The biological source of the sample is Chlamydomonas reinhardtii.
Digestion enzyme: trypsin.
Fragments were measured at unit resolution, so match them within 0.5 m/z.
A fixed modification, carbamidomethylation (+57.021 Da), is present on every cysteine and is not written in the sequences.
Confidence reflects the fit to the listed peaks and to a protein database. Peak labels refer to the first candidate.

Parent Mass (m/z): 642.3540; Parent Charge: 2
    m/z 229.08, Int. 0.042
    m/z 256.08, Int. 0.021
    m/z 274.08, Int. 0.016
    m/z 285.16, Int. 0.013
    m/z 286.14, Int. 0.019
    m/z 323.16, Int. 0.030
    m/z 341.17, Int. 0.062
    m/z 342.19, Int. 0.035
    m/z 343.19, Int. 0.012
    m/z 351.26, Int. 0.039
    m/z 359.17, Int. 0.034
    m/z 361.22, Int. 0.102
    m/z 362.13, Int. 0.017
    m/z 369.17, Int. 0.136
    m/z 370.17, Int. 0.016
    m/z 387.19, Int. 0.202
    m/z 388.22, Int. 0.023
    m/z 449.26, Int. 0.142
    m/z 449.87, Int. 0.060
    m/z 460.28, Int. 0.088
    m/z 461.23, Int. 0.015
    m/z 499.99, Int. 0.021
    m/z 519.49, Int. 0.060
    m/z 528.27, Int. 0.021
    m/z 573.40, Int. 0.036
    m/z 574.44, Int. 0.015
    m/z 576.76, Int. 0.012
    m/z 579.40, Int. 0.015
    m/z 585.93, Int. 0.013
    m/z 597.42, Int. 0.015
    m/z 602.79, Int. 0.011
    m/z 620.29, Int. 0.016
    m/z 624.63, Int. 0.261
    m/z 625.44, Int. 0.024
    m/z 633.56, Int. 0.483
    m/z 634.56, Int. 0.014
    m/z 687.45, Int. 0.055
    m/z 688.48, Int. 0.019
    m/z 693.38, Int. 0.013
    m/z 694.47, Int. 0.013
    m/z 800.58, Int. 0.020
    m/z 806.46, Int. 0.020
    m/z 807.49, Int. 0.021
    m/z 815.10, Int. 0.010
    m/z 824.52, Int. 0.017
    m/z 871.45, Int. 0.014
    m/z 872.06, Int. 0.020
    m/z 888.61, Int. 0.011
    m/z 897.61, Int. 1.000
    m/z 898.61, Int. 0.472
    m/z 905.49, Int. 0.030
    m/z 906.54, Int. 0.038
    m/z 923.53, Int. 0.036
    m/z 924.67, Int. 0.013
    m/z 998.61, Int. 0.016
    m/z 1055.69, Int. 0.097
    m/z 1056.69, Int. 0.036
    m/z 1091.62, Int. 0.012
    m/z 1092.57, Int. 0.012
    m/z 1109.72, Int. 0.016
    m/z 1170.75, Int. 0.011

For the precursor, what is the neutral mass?
It is 1282.693 Da, since (m/z − 1.00728) × 2 gives that value.

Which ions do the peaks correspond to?
y7 = 897.61; parent-18^2 = 633.56; y7 iso1 = 898.61; b4 = 387.19; y7^2 = 449.26; b4-18 = 369.17; y2 = 361.22; y9 = 1055.69; y3 = 460.28; y9-18^2 = 519.49; y5 = 687.45; b2 = 229.08; b9-17 = 906.54; y9 iso1 = 1056.69; y4 = 573.40; b9 = 923.53; a4 = 359.17; b9-18 = 905.49; b4 iso1 = 388.22; y9^2 = 528.27; y8^2 = 499.99; b8-17 = 807.49; b8-18 = 806.46; y5 iso1 = 688.48; y2 iso1 = 362.13; b4-18 iso1 = 370.17; y4 iso1 = 574.44; y3 iso1 = 461.23; b9 iso1 = 924.67

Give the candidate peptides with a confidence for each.
LDGTPLNLVWR
Match confidence: firm

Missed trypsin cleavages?
Count: 0.